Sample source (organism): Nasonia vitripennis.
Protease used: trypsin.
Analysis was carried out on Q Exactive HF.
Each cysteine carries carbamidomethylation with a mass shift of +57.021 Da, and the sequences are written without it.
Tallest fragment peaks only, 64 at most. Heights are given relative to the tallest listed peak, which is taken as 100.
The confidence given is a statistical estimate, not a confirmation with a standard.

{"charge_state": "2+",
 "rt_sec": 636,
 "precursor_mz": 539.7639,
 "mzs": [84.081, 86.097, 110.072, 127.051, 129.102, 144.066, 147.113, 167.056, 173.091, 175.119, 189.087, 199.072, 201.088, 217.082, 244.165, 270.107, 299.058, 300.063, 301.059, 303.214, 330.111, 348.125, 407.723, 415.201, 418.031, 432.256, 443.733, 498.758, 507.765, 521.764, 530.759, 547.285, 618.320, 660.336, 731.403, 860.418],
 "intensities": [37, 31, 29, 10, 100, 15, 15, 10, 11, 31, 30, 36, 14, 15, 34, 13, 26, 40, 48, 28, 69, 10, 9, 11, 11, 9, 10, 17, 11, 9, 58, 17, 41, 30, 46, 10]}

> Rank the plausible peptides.
EAM(ox)LADEKR
Probability correct: 99%

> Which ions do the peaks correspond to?
84.081 Imm-K-NH3, 86.097 Imm-L/I, 173.091 a2, 175.119 y1, 201.088 b2, 303.214 y2, 330.111 b3-H2O, 348.125 b3, 432.256 y3, 507.765 precursor-CH4SO++, 530.759 precursor-H2O++, 547.285 y4, 618.320 y5, 731.403 y6

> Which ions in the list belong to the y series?
y1, y2, y3, y4, y5 and y6.

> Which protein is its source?
Flavin-containing monooxygenase (100124247, A0A7M7GI64), residues 332 to 340.

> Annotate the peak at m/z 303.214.
The ion observed at m/z 303.214 is y2. It represents the last 2 residues (KR), charge 1+.